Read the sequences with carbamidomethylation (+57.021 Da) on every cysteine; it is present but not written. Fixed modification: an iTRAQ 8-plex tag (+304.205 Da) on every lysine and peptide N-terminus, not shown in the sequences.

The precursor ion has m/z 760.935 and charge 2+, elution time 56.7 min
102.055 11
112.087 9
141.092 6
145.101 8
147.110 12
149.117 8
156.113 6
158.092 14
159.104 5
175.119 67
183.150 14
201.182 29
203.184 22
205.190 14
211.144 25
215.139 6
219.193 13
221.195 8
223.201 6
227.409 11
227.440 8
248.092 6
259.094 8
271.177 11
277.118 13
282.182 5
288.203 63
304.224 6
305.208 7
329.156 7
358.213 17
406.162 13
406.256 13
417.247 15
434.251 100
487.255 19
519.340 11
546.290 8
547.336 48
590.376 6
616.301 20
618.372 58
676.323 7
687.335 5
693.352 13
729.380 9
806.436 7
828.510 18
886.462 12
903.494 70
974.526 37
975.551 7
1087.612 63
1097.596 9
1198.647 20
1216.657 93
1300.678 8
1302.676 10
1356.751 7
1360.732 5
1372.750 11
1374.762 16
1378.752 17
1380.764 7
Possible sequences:
  ELAPLFEELR (confidence 0.99)
Modified residues: only the fixed ones
Monoisotopic mass: 1519.8553 Da
Bonds covered: 9 of 9
Measured neutral mass: 1519.855 Da
Order taken from the database: none
Fragment ions:
102.055 11 immonium E
112.087 9 immonium R-NH3
141.092 6 ?
145.101 8 ?
147.110 12 ?
149.117 8 ?
156.113 6 ?
158.092 14 y1-NH3
159.104 5 ?
175.119 67 y1
183.150 14 int PL-CO
201.182 29 ?
203.184 22 ?
205.190 14 ?
211.144 25 int PL
215.139 6 ?
219.193 13 ?
221.195 8 ?
223.201 6 ?
227.409 11 ?
227.440 8 ?
248.092 6 ?
259.094 8 int EE
271.177 11 y2-NH3
277.118 13 int FE
282.182 5 int LAP
288.203 63 y2
304.224 6 ?
305.208 7 ?
329.156 7 ?
358.213 17 int PLF
406.162 13 int FEE
406.256 13 a1
417.247 15 y3
434.251 100 b1
487.255 19 int PLFE
519.340 11 a2
546.290 8 y4
547.336 48 b2
590.376 6 a3
616.301 20 ?
618.372 58 b3
676.323 7 y5-NH3
687.335 5 ?
693.352 13 y5
729.380 9 int PLFEEL
806.436 7 y6
828.510 18 b5
886.462 12 y7-NH3
903.494 70 y7
974.526 37 y8
975.551 7 ?
1087.612 63 y9
1097.596 9 ?
1198.647 20 ?
1216.657 93 ?
1300.678 8 ?
1302.676 10 ?
1356.751 7 ?
1360.732 5 ?
1372.750 11 ?
1374.762 16 ?
1378.752 17 ?
1380.764 7 ?

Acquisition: Sample species: Capra hircus. The sample: strain: Anhui white goat; material: ovary; itraq mix: prepubertal and pubertal ovaries. enzyme=trypsin. The instrument used was Q Exactive HF.